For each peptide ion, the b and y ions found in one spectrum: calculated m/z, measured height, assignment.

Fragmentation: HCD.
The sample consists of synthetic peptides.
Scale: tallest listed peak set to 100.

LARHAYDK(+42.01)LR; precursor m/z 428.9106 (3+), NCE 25
175.1190 : 11 <y1>, 239.6479 : 23 <b4²⁺>, 275.1664 : 53 <b5²⁺>, 288.2030 : 13 <y2>, 341.2296 : 4 <b3>, 356.6981 : 26 <b6²⁺>,
368.7030 : 16 <y5²⁺>, 404.2216 : 4 <y6²⁺>, 414.2116 : 33 <b7²⁺>, 458.3085 : 37 <y3>, 478.2885 : 41 <b4>, 499.2643 : 14 <b8²⁺>,
549.3256 : 30 <b5>, 550.8016 : 31 <y8²⁺>, 573.3355 : 100 <y4>, 586.3202 : 95 <y9²⁺>, 736.3988 : 57 <y5>, 807.4359 : 17 <y6>

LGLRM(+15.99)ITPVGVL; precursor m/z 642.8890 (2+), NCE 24
132.1019 : 5 <y1>, 231.1703 : 8 <y2>, 284.1969 : 4 <b3>, 288.1918 : 7 <y3>, 401.2362 : 5 <b7²⁺>, 440.2980 : 2 <b4>,
449.7626 : 6 <b8²⁺>, 484.3130 : 30 <y5>, 499.2968 : 16 <b9²⁺>, 501.2943 : 1 <y9²⁺>, 527.8075 : 85 <b10²⁺>, 577.3417 : 100 <b11²⁺>,
585.3607 : 6 <y6>, 700.4174 : 6 <b6>, 801.4651 : 31 <b7>, 997.5863 : 16 <b9>, 1054.6078 : 22 <b10>, 1153.6761 : 3 <b11>

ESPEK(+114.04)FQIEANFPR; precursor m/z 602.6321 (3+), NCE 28
175.1190 : 3 <y1>, 217.0819 : 13 <b2>, 272.1717 : 15 <y2>, 367.1850 : 2 <y6²⁺>, 419.2401 : 12 <y3>, 423.7271 : 8 <y7²⁺>,
480.7247 : 3 <b7²⁺>, 533.2831 : 30 <y4>, 604.3202 : 66 <y5>, 682.3595 : 8 <y10²⁺>, 685.3151 : 3 <b5>, 733.3628 : 100 <y6>,
795.4072 : 60 <y12²⁺>, 832.3835 : 4 <b6>, 838.9232 : 3 <y13²⁺>, 846.4468 : 61 <y7>, 960.4421 : 6 <b7>, 974.5054 : 9 <y8>,
1121.5739 : 8 <y9>

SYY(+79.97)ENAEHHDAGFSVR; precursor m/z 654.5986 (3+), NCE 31
175.1190 : 9 <y1>, 251.1026 : 15 <b2>, 361.2194 : 3 <y3>, 444.7198 : 14 <y8²⁺>, 494.1323 : 12 <b3>, 508.2878 : 2 <y4>,
513.2492 : 18 <y9²⁺>, 565.3093 : 9 <y5>, 577.7705 : 6 <y10²⁺>, 613.2891 : 11 <y11²⁺>, 623.1749 : 3 <b4>, 636.3464 : 21 <y6>,
663.7248 : 2 <b10²⁺>, 670.3105 : 25 <y12²⁺>, 734.8318 : 29 <y13²⁺>, 751.3734 : 22 <y7>, 856.3467 : 100 <y14²⁺>, 888.4323 : 22 <y8>,
937.8783 : 4 <y15²⁺>, 1025.4912 : 8 <y9>, 1074.3564 : 3 <b8>, 1154.5337 : 3 <y10>

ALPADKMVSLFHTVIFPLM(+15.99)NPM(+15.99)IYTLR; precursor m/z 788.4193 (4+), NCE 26
175.1190 : 6 <y1>, 185.1284 : 6 <b2>, 282.1812 : 2 <b3>, 288.2030 : 3 <y2>, 353.2183 : 1 <b4>, 389.2507 : 8 <y3>,
455.2468 : 100 <y7²⁺>, 468.2453 : 2 <b5>, 512.2682 : 12 <y8²⁺>, 552.3140 : 22 <y4>, 585.7859 : 8 <y9²⁺>, 590.9919 : 2 <b16³⁺>,
623.3428 : 5 <b17³⁺>, 642.3279 : 2 <y10²⁺>, 655.8499 : 4 <b12²⁺>, 665.3981 : 19 <y5>, 690.8544 : 10 <y11²⁺>, 706.3738 : 6 <b13²⁺>,
710.0493 : 3 <b19³⁺>, 727.3807 : 7 <b7>, 748.0636 : 2 <b20³⁺>, 755.9080 : 14 <b14²⁺>, 764.3885 : 3 <y12²⁺>, 780.4146 : 4 <b21³⁺>,
812.4335 : 54 <y6>, 826.4492 : 2 <b8>, 829.4263 : 2 <b22³⁺>, 885.9842 : 76 <b16²⁺>, 909.4863 : 55 <y7>, 934.5106 : 5 <b17²⁺>,
989.5181 : 3 <y16²⁺>, 991.0526 : 24 <b18²⁺>, 1023.5292 : 25 <y8>, 1026.5652 : 2 <b10>, 1064.5703 : 6 <b19²⁺>, 1121.5918 : 11 <b20²⁺>,
1170.5646 : 8 <y9>, 1173.6337 : 2 <b11>, 1623.8927 : 3 <b15>, 1770.9612 : 3 <b16>

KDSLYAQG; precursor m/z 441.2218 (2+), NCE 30
204.0979 : 19 <y2>, 244.1292 : 23 <b2>, 275.1350 : 6 <y3>, 304.1579 : 4 <b5²⁺>, 331.1612 : 4 <b3>, 339.6765 : 12 <b6²⁺>,
444.2453 : 40 <b4>, 607.3086 : 100 <b5>, 678.3457 : 55 <b6>, 806.4043 : 1 <b7>

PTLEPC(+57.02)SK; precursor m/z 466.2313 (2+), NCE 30
147.1128 : 3 <y1>, 199.1077 : 27 <b2>, 234.1448 : 6 <y2>, 312.1918 : 3 <b3>, 394.1755 : 6 <y3>, 441.2344 : 9 <b4>,
491.2282 : 100 <y4>, 620.2708 : 19 <y5>, 733.3549 : 48 <y6>, 834.4026 : 62 <y7>

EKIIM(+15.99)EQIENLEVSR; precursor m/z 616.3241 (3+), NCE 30
175.1190 : 21 <y1>, 258.1448 : 13 <b2>, 262.1510 : 21 <y2>, 361.2194 : 50 <y3>, 371.2289 : 16 <b3>, 380.6991 : 5 <b6²⁺>,
444.7284 : 5 <b7²⁺>, 484.3130 : 11 <b4>, 490.2620 : 100 <y4>, 603.3461 : 42 <y5>, 631.3484 : 5 <b5>, 717.3890 : 97 <y6>,
760.3909 : 11 <b6>, 846.4316 : 84 <y7>, 888.4495 : 39 <b7>, 959.5156 : 29 <y8>, 1001.5336 : 16 <b8>, 1130.5762 : 3 <b9>,
1244.6191 : 5 <b10>

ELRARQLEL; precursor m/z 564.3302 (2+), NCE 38
132.1019 : 26 <y1>, 243.1339 : 61 <b2>, 261.1445 : 8 <y2>, 313.6903 : 29 <b5²⁺>, 374.2286 : 1 <y3>, 377.7196 : 17 <b6²⁺>,
399.2350 : 11 <b3>, 434.2616 : 20 <b7²⁺>, 443.2669 : 100 <y7²⁺>, 470.2722 : 4 <b4>, 498.7829 : 67 <b8²⁺>, 499.8089 : 89 <y8²⁺>,
626.3733 : 13 <b5>, 658.3882 : 8 <y5>, 729.4254 : 28 <y6>, 754.4318 : 1 <b6>, 885.5265 : 1 <y7>

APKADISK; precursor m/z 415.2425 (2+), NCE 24
147.1128 : 11 <y1>, 169.0972 : 10 <b2>, 234.1448 : 7 <y2>, 297.1921 : 3 <b3>, 331.1976 : 18 <y6²⁺>, 347.2289 : 13 <y3>,
368.2292 : 2 <b4>, 379.7240 : 100 <y7²⁺>, 462.2558 : 2 <y4>, 483.2562 : 11 <b5>, 533.2930 : 18 <y5>, 596.3402 : 6 <b6>,
661.3879 : 26 <y6>, 683.3723 : 6 <b7>, 758.4407 : 8 <y7>

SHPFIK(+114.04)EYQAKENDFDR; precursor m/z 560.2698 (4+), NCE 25
175.1190 : 6 <y1>, 225.0982 : 50 <b2>, 290.1459 : 2 <y2>, 412.7243 : 6 <b6²⁺>, 429.1984 : 2 <y10³⁺>, 437.2143 : 5 <y3>,
462.2145 : 3 <y7²⁺>, 469.2194 : 5 <b4>, 477.2456 : 4 <b7²⁺>, 497.7331 : 9 <y8²⁺>, 552.2413 : 3 <y4>, 552.9253 : 9 <y12³⁺>,
558.7773 : 2 <b8²⁺>, 561.7623 : 13 <y9²⁺>, 582.3035 : 11 <b5>, 590.6199 : 2 <y13³⁺>, 601.2883 : 1 <b14³⁺>, 622.8066 : 1 <b9²⁺>,
639.6428 : 2 <y14³⁺>, 643.2940 : 30 <y10²⁺>, 671.9937 : 100 <y15³⁺>, 707.8153 : 24 <y11²⁺>, 795.3268 : 4 <y6>, 824.4413 : 1 <b6>,
828.8843 : 6 <y12²⁺>, 885.4263 : 4 <y13²⁺>, 923.4218 : 1 <y7>, 958.9605 : 2 <y14²⁺>, 994.4589 : 2 <y8>